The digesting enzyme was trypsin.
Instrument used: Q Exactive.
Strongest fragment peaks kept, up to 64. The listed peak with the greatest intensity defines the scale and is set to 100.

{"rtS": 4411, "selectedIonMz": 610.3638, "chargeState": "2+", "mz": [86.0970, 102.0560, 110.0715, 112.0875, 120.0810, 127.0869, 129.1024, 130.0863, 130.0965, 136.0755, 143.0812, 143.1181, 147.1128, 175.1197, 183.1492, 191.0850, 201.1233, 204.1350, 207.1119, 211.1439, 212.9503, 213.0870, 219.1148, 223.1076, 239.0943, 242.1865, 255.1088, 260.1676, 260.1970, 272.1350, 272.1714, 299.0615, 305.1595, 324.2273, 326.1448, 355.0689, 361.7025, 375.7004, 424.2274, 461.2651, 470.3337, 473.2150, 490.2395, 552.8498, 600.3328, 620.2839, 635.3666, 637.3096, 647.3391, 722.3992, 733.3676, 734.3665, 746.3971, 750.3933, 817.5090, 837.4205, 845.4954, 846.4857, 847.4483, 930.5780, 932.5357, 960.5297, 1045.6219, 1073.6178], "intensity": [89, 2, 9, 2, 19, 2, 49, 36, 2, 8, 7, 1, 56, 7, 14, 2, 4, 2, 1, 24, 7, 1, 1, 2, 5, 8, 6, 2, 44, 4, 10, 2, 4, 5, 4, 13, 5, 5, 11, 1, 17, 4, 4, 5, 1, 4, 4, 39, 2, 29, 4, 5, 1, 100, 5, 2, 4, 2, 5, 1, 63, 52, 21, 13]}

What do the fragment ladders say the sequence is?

At charge 2+, a precursor m/z of 610.3638 gives a neutral mass of 1218.713 Da.

With water plus a proton (19.018) as the starting point, the y ladder from the C-terminus reads:
y1 147.1128: +128.0950 = K
y2 260.1970: +113.0842 = L/I
y4 470.3337: +210.1367 = a gap that may be L/I + P (this step gives no order)
Gap between the last y ion and the whole peptide (MH+): 749.39 = an unresolved gap

b series from the N-terminal end, starting value H+ (1.007):
b2 272.1350: +271.1277 = a gap that may be D + R (this step gives no order)
b4 490.2395: +218.1045 = a gap that may be A + F (this step gives no order)
b5 637.3096: +147.0701 = F
b6 750.3933: +113.0837 = L/I
b7 847.4483: +97.0550 = P
b8 960.5297: +113.0814 = L/I
b9 1073.6178: +113.0881 = L/I
Spacing between the final b ion and MH+ minus water: 128.09 = K

So far the sequence reads (271.1277 Da)(218.1045 Da)FLPLLK, with masses in place of the unread parts. L = Leu or Ile.

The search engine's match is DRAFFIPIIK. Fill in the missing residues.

Gap 271.1277 -> DR (271.128)
Gap 218.1045 -> AF (218.106)
The peptide's calculated mass is 1218.712 Da.

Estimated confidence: 0.99
Ion assignments: 147.1128 y1, 260.1970 y2, 470.3337 y4, 552.8498 y9^2, 272.1350 b2, 490.2395 b4, 637.3096 b5, 750.3933 b6, 375.7004 b6^2, 847.4483 b7, 424.2274 b7^2, 960.5297 b8, 1073.6178 b9, 129.1024 y1-H2O, 130.0863 y1-NH3, 242.1865 y2-H2O, 255.1088 b2-NH3, 326.1448 b3-NH3, 473.2150 b4-NH3, 620.2839 b5-NH3, 733.3676 b6-NH3, 722.3992 a6, 932.5357 a8, 1045.6219 a9, 183.1492 int IP-CO, 211.1439 int IP, 219.1148 int AF, 324.2273 int IPI, 86.0970 imm(L/I), 112.0875 imm(R-NH3), 120.0810 imm(F)